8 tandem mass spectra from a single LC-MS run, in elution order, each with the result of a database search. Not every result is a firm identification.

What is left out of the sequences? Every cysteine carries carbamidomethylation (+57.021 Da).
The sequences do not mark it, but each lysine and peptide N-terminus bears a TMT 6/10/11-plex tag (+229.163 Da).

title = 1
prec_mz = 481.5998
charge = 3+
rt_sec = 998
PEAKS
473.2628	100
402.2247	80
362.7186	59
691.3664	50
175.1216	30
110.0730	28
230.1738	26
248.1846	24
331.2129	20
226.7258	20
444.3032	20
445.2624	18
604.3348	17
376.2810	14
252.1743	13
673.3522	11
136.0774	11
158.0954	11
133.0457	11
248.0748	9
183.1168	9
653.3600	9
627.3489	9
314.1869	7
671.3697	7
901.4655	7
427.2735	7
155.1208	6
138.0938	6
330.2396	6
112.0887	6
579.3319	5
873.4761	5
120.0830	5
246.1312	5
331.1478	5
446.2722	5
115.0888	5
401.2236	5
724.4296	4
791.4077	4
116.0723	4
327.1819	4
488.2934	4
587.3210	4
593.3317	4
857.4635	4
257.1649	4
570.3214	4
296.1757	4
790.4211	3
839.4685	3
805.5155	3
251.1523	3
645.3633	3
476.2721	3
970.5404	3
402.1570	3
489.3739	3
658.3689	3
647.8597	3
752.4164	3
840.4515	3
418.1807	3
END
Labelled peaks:
112.0887: imm. R-NH3
133.0457: imm. C(cam)
155.1208: internal T(-h2o)V-CO
158.0954: y1-NH3
175.1216: y1
183.1168: internal T(-h2o)V
230.1738: whole tag
248.0748: internal SC
257.1649: y2-NH3
314.1869: y3-NH3
331.1478: internal CLG
331.2129: y3
402.2247: b2
418.1807: internal SCLG
427.2735: y4-NH3
444.3032: y4
445.2624: a3
446.2722: a3 iso1
473.2628: b3
570.3214: b4
587.3210: y5-NH3
604.3348: y5
653.3600: b5
673.3522: y6-H2O
691.3664: y6
724.4296: a6
752.4164: b6
790.4211: y7
839.4685: b7
873.4761: y8
970.5404: y9
Hits:
1. GDAPT(-h2o)VSCLGVR: 85%
Modifications: dehydration on T5
Elemental formula: C58[13C]4H104N17[15N]O19S
Intensity explained: 63%
Bonds covered: 9 of 11
Measured neutral mass: 1441.778 Da
Order taken from the database: G1-D2, G10-V11

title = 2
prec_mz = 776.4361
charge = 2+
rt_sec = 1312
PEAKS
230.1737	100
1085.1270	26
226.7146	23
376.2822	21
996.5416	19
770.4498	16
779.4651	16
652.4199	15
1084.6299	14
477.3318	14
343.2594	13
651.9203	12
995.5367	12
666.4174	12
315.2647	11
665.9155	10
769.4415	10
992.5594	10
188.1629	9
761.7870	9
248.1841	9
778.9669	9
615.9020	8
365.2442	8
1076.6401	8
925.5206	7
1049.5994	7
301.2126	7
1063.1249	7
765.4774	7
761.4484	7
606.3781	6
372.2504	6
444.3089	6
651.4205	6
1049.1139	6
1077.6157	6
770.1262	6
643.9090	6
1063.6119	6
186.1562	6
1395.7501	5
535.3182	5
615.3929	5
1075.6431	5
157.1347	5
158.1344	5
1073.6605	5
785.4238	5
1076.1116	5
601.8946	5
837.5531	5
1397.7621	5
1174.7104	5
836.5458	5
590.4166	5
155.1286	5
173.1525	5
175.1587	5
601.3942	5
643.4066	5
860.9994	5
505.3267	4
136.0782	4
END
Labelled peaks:
136.0782: imm. Y
230.1737: whole tag
301.2126: b1
372.2504: b2
376.2822: y1
505.3267: y2
535.3182: b3
785.4238: b5
Hits:
1. AAYYSYVEK: 90%
Modifications: only the fixed ones
Elemental formula: C68[13C]8H112N12[15N]2O20
Intensity explained: 24%
Bonds covered: 6 of 8
Measured neutral mass: 1550.858 Da
Peptide ends: one end was not made by the enzyme
Order taken from the database: Y4-S5, Y6-V7

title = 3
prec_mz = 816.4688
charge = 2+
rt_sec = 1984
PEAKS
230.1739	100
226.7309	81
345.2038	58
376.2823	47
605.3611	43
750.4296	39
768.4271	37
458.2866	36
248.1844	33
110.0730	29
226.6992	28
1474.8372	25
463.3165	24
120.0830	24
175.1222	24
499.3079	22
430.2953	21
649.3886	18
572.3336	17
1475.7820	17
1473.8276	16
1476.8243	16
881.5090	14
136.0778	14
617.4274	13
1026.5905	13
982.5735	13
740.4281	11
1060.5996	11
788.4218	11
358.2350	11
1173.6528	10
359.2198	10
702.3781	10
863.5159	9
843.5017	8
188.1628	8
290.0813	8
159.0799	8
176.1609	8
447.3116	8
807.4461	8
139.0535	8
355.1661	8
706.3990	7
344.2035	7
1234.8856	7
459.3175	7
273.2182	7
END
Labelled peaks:
120.0830: imm. F
136.0778: imm. Y
159.0799: internal TG
230.1739: whole tag
345.2038: b1
376.2823: y1
430.2953: a2
458.2866: b2
463.3165: y2
605.3611: b3
649.3886: y4
740.4281: a4
750.4296: y5
768.4271: b4
807.4461: precursor-NH3(2+)
863.5159: y6
881.5090: b5
982.5735: b6
1026.5905: y7
1173.6528: y8
Hits:
1. DIFYITGESK with an M+1 precursor: 99%
Modifications: only the fixed ones
Elemental formula: C70[13C]8H121N13[15N]2O22
Intensity explained: 54%
Bonds covered: 8 of 9
Measured neutral mass: 1630.923 Da (M+1 peak)
Order taken from the database: G7-E8

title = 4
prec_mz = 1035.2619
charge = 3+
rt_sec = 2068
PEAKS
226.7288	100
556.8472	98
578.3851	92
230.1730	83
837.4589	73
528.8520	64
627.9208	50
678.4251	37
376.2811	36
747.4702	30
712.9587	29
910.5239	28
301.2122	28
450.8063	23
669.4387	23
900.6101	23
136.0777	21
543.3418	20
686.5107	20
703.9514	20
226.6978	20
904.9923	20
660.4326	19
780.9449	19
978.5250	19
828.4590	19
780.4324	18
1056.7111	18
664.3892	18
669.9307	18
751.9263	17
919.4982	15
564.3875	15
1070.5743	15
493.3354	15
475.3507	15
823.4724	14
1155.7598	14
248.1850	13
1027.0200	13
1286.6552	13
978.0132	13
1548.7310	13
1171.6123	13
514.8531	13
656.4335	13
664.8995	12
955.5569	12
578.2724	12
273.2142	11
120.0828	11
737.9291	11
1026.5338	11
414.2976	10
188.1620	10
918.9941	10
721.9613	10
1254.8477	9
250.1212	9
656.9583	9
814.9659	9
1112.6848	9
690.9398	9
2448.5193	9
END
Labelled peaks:
120.0828: imm. F
136.0777: imm. Y
230.1730: whole tag
376.2811: y1
475.3507: y2
493.3354: b5(2+)
528.8520: b6(2+)
578.3851: b7(2+)
627.9208: b8(2+)
660.4326: y4
669.4387: b9-H2O(2+)
669.9307: b9-NH3(2+)
678.4251: b9(2+)
686.5107: b2
712.9587: b10-H2O(2+)
721.9613: b10(2+)
747.4702: y5
910.5239: y6
1056.7111: b6
1070.5743: y7
1155.7598: b7
1171.6123: y8
1254.8477: b8
1286.6552: y9
Hits:
1. VKPTTAVVTSLGGFDTCYSGQVK with an M+1 precursor: 99%
Modifications: only the fixed ones
Elemental formula: C130[13C]12H231N30[15N]3O41S
Intensity explained: 46%
Bonds covered: 15 of 22
Measured neutral mass: 3102.764 Da (M+1 peak)
Order taken from the database: V1-K2, P3-T5, L11-F14, G20-Q21

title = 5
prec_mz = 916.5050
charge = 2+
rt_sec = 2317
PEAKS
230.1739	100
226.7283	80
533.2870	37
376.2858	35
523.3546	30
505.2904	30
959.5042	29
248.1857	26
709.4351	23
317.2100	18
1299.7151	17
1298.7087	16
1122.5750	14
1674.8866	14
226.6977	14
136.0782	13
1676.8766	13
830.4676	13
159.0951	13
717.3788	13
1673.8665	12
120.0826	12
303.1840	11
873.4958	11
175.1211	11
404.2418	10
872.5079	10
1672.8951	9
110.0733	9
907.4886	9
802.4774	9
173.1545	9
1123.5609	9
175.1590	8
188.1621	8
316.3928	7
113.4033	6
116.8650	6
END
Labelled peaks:
120.0826: imm. F
136.0782: imm. Y
159.0951: imm. W
230.1739: whole tag
317.2100: b1
376.2858: y1
404.2418: b2
505.2904: a3
523.3546: y2
533.2870: b3
709.4351: y3
717.3788: b5
802.4774: a6
830.4676: b6
872.5079: y4
907.4886: precursor-NH3(2+)
959.5042: b7
1122.5750: b8
1123.5609: b8 iso1
1298.7087: y8
1299.7151: y8 iso1
Hits:
1. SSEPSLEYWFK with an M+1 precursor: 99%
Modifications: only the fixed ones
Elemental formula: C81[13C]8H129N15[15N]2O24
Intensity explained: 64%
Bonds covered: 9 of 10
Measured neutral mass: 1830.995 Da (M+1 peak)
Order taken from the database: P4-S5

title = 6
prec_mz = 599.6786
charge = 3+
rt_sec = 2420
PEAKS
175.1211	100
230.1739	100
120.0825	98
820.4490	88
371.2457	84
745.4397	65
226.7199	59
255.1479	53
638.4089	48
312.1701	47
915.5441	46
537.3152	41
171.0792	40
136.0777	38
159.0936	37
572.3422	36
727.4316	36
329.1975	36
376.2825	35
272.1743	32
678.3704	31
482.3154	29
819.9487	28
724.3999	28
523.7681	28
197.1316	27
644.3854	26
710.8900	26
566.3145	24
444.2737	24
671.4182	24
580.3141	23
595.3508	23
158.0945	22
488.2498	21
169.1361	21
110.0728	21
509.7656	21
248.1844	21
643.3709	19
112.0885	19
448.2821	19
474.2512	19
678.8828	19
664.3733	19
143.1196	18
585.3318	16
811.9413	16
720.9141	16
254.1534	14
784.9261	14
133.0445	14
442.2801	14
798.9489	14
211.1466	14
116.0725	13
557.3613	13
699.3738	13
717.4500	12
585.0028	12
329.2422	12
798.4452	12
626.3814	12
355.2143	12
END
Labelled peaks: none
Hits: unidentified
Measured neutral mass: 1796.014 Da

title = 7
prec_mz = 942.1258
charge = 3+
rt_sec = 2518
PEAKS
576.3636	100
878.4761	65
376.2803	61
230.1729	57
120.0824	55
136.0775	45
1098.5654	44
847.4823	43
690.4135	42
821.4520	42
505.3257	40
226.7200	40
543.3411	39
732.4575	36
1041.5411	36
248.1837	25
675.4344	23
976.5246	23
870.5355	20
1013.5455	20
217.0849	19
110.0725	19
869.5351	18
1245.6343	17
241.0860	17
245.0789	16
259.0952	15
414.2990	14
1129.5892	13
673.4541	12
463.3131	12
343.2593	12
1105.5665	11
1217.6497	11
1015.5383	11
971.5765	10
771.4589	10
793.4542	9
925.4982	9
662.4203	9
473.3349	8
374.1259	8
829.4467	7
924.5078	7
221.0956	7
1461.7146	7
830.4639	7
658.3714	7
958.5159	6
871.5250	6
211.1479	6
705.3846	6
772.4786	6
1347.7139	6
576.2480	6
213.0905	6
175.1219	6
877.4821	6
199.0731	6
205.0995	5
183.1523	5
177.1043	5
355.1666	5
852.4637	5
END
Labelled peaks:
120.0824: imm. F
136.0775: imm. Y
177.1043: internal GF-CO
199.0731: internal TD-H2O
205.0995: internal GF
217.0849: internal TD
221.0956: internal GY
230.1729: whole tag
241.0860: internal EE-H2O
245.0789: internal DE
259.0952: internal EE
343.2593: b1
374.1259: internal DEE
376.2803: y1
414.2990: b2
505.3257: y2
543.3411: b3
576.3636: y3
662.4203: a4
675.4344: y4
690.4135: b4
732.4575: y5
793.4542: a5
821.4520: b5
830.4639: y6-NH3
847.4823: y6
878.4761: b6
958.5159: y7-H2O
976.5246: y7
1013.5455: a7
1041.5411: b7
1098.5654: b8
1105.5665: y8
1217.6497: a9
1245.6343: b9
1461.7146: b11
Hits:
1. LAEFMGYGFTDEEEEN(deam)GVAEK: 99%
Modifications: deamidation on N16
Elemental formula: C119[13C]8H188N24[15N]2O44S
Intensity explained: 77%
Bonds covered: 18 of 20
Measured neutral mass: 2823.356 Da
Order taken from the database: T10-D11

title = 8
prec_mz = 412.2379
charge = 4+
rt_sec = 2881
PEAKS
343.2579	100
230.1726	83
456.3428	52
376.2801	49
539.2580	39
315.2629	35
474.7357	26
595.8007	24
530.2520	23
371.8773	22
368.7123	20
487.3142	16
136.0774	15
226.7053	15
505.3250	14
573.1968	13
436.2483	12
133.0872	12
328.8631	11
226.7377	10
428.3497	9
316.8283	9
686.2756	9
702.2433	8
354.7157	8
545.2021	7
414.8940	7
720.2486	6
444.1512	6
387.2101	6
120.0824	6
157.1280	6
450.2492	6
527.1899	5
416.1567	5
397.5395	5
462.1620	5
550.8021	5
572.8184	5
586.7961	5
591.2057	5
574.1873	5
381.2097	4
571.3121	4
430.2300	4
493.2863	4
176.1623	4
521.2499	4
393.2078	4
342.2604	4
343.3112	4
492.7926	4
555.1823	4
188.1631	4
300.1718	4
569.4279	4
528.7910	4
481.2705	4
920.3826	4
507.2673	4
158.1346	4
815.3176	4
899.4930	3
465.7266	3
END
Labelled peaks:
136.0774: imm. Y
230.1726: whole tag
315.2629: a1
343.2579: b1
376.2801: y1
428.3497: a2
444.1512: internal LE(ca)Y
456.3428: b2
487.3142: y2-H2O
505.3250: y2
530.2520: y6-H2O(2+)
539.2580: y6(2+)
569.4279: b3
573.1968: internal E(ca)YLE
586.7961: y7-H2O(2+)
595.8007: y7(2+)
899.4930: b5
Hits:
1. LLLEYLEEK, carrying a calcium ion in place of two protons (+37.947 Da) at an undetermined site: 90%
Organism: Schistosoma japonicum
Measured neutral mass: 1644.922 Da

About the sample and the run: Source species: Arabidopsis thaliana. Sample details: material: whole seedlings. Digestion: trypsin. Spectra from Q Exactive, fragmentation method HCD.